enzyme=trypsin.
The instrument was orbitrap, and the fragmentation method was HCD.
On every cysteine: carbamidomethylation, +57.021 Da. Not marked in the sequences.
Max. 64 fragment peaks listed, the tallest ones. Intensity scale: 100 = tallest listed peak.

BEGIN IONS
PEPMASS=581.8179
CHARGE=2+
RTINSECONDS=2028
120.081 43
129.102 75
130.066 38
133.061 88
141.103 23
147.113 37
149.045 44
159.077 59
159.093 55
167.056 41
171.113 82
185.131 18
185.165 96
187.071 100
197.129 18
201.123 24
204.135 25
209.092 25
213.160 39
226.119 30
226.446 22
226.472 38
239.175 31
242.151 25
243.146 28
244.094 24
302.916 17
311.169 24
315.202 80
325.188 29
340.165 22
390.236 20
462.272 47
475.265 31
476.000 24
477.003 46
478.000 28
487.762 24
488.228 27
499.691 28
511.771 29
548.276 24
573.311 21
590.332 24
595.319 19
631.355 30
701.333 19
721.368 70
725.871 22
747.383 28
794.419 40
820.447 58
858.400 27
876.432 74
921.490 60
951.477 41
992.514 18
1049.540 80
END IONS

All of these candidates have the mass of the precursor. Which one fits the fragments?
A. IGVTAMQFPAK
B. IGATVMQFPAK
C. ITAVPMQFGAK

Choice B (IGATVMQFPAK). Ion types: b and y; matched: 9 for A, 12 for B and 2 for C.

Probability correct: 99%
Assignments: 120.08 -> imm(F), 129.10 -> y1-H2O, 147.11 -> y1, 171.11 -> b2, 201.12 -> y2-NH3, 242.15 -> b3, 315.20 -> y3, 325.19 -> b4-H2O, 462.27 -> y4, 487.76 -> y9-H2O++, 573.31 -> b6, 590.33 -> y5, 721.37 -> y6, 820.45 -> y7, 921.49 -> y8, 992.51 -> y9, 1049.54 -> y10